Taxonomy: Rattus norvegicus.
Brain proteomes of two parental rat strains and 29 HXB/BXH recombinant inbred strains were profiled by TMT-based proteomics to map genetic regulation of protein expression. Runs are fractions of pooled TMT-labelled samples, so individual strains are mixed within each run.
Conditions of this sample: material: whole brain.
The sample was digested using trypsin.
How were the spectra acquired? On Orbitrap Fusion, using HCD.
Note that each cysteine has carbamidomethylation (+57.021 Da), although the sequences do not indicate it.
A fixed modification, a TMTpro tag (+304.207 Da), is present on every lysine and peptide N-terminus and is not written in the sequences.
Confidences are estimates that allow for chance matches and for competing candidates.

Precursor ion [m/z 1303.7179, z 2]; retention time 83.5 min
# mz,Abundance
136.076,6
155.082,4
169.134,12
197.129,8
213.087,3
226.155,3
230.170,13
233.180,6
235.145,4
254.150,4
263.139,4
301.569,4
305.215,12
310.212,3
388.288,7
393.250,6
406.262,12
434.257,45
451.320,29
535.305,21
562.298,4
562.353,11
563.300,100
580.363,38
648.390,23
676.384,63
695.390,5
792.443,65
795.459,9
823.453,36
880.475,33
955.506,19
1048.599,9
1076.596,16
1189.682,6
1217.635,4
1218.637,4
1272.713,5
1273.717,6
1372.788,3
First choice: EEIFGPVLTVYVYPDEK
Estimated probability: 99%
Alternatives: none in contention
Calculated monoisotopic mass: 2605.4177 Da; Precursor mass error: +1.4 ppm; Backbone bonds with an ion: 13 of 16; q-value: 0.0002; Residues the ladder does not order: P6-V7, T9-V10, Y11-V12
Annotated peaks:
- Imm-Y, 136.076
- internal-GP, 155.082
- internal-PV-CO, 169.134
- internal-PV, 197.129
- internal-PD, 213.087
- internal-VY-CO, 235.145
- internal-GPV, 254.150
- internal-VY, 263.139
- tag ion, 305.215
- internal-PVL, 310.212
- a1, 406.262
- b1, 434.257
- y1, 451.320
- a2, 535.305
- y2-H2O, 562.353
- b2, 563.300
- y2, 580.363
- a3, 648.390
- b3, 676.384
- y3, 695.390
- y4, 792.443
- a4, 795.459
- b4, 823.453
- b5, 880.475
- y5, 955.506
- a7, 1048.599
- b7, 1076.596
- b8, 1189.682
- y7, 1217.635
- y7 isotope, 1218.637
- b9-H2O, 1272.713
- b9-H2O isotope, 1273.717